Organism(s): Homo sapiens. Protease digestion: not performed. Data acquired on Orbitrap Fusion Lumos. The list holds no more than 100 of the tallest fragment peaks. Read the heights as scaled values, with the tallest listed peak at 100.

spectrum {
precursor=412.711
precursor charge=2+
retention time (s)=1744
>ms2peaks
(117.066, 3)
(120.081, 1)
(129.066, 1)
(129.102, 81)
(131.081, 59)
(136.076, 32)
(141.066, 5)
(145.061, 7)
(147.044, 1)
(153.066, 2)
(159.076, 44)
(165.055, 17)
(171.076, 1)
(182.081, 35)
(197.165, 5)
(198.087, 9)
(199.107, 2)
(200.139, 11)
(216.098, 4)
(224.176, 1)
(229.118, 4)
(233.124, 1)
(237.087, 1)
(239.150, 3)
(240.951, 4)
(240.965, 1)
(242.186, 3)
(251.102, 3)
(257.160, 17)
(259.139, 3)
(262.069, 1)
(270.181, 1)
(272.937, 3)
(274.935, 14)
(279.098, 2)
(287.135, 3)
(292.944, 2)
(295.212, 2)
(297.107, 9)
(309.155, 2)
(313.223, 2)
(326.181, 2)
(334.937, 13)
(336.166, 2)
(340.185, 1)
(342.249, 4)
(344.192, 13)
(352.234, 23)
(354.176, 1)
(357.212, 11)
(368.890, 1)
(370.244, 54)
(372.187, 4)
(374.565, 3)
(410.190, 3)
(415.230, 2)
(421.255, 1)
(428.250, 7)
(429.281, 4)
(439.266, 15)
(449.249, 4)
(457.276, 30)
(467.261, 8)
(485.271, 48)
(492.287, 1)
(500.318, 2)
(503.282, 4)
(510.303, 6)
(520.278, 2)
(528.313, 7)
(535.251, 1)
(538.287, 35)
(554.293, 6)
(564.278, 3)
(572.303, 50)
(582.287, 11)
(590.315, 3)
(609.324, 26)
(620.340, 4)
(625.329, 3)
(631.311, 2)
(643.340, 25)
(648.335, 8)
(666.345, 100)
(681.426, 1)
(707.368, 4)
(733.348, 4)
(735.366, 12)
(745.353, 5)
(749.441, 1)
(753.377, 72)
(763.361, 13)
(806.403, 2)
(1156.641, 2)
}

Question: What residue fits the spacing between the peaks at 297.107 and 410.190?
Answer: With a residue mass of 113.084, leucine or isoleucine (L/I) matches the gap of 113.083.

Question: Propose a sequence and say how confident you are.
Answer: ASGAKLDY - 0.99

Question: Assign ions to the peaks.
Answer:
666.35	y6
753.38	y7
131.08	a2
370.24	int. GAKL
159.08	b2
538.29	y4
182.08	y1
136.08	Y immonium
609.32	y5
643.34	b7
257.16	int. GAK
344.19	int. SGAK
735.37	y7-H2O
357.21	int. KLD
200.14	int. AK
198.09	b3-H2O
297.11	y2
648.34	y6-H2O
428.25	int. AKLD
145.06	int. SG
528.31	b6
510.30	b6-H2O
141.07	b2-H2O
216.10	b3
229.12	int. LD
287.14	b4
625.33	b7-H2O
117.07	int. SG-CO
242.19	int. KL
410.19	y3
259.14	a4
313.22	int. AKL
415.23	b5
520.28	y4-H2O
500.32	a6
279.10	y2-H2O
129.07	int. GA

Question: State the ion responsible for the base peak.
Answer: Peak at m/z 666.345, assigned y6: the last 6 residues (GAKLDY), charge 1+.